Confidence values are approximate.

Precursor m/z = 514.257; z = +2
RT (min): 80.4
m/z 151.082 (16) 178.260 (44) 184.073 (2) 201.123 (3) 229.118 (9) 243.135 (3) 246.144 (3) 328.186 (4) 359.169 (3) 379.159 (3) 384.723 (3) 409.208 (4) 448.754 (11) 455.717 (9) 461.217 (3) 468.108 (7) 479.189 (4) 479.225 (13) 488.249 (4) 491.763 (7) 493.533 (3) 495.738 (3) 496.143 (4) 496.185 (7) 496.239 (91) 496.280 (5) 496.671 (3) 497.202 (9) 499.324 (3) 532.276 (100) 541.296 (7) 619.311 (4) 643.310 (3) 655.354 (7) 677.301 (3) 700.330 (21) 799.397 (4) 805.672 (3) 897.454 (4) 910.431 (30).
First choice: DLVGFSYQV
Confidence: 0.99
Mods: none
Elemental formula: C48H70N10O15
Calculated monoisotopic mass: 1026.5022 Da
Explained intensity: 60%
Bond coverage: 7 of 8
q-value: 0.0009
Organism: Homo sapiens
Precursor neutral mass: 1026.499 Da
Annotated peaks:
mz,ion
246.144,y2
409.208,y3
496.239,y4
643.310,y5
700.330,y6
799.397,y7
229.118,b2
328.186,b3
532.276,b5
619.311,b6
910.431,b8
201.123,a2
379.159,int SYQ

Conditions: Species: Homo sapiens. Protease digestion: not performed. Measured on Orbitrap Fusion Lumos (CID).